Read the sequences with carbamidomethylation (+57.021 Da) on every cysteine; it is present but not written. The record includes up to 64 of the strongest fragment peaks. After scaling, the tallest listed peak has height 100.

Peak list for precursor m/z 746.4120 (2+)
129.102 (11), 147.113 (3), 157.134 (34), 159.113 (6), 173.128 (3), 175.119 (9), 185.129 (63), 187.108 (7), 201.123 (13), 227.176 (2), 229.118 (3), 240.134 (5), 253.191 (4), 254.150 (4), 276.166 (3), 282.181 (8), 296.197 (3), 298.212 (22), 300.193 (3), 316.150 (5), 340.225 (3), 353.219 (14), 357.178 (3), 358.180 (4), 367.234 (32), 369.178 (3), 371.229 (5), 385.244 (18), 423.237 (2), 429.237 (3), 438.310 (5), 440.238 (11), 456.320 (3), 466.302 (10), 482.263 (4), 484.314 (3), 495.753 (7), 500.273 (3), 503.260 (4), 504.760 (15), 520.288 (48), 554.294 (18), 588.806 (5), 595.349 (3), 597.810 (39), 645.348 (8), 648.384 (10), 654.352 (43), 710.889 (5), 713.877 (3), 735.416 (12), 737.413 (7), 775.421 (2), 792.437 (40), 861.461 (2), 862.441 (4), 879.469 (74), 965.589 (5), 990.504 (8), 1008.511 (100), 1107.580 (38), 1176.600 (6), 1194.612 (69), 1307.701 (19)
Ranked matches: {"ALLSVESGSKPFTR": 0.99}
Modifications: none; Elemental formula: C66H110N18O21; Cleavages seen: 13 of 13; Neutral mass: 1490.809 Da
Ions assigned:
129.102 11 unknown
147.113 3 unknown
157.134 34 a2
159.113 6 int(SV-CO)
173.128 3 int(LS-CO)
175.119 9 y1
185.129 63 b2
187.108 7 int(SV)
201.123 13 int(LS)
227.176 2 int(LL)
229.118 3 int(VE)
240.134 5 unknown
253.191 4 unknown
254.150 4 unknown
276.166 3 y2
282.181 8 int(LSV-H2O)
296.197 3 unknown
298.212 22 b3
300.193 3 int(LSV)
316.150 5 int(SVE)
340.225 3 unknown
353.219 14 unknown
357.178 3 unknown
358.180 4 unknown
367.234 32 b4-H2O
369.178 3 unknown
371.229 5 unknown
385.244 18 b4
423.237 2 y3
429.237 3 int(LSVE)
438.310 5 unknown
440.238 11 y8^2+
456.320 3 a5
466.302 10 b5-H2O
482.263 4 unknown
484.314 3 b5
495.753 7 y9-H2O^2+
500.273 3 unknown
503.260 4 y4-NH3
504.760 15 y9^2+
520.288 48 y4
554.294 18 y10^2+
588.806 5 y11-H2O^2+
595.349 3 b6-H2O
597.810 39 y11^2+
645.348 8 y12-H2O^2+
648.384 10 y5
654.352 43 y12^2+
710.889 5 y13^2+
713.877 3 unknown
735.416 12 y6
737.413 7 p-H2O^2+
775.421 2 unknown
792.437 40 y7
861.461 2 y8-H2O
862.441 4 y8-NH3
879.469 74 y8
965.589 5 unknown
990.504 8 y9-H2O
1008.511 100 y9
1107.580 38 y10
1176.600 6 y11-H2O
1194.612 69 y11
1307.701 19 y12

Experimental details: The sample: run type: standard. The fragmentation method was HCD. Sample: chemically synthesised peptides.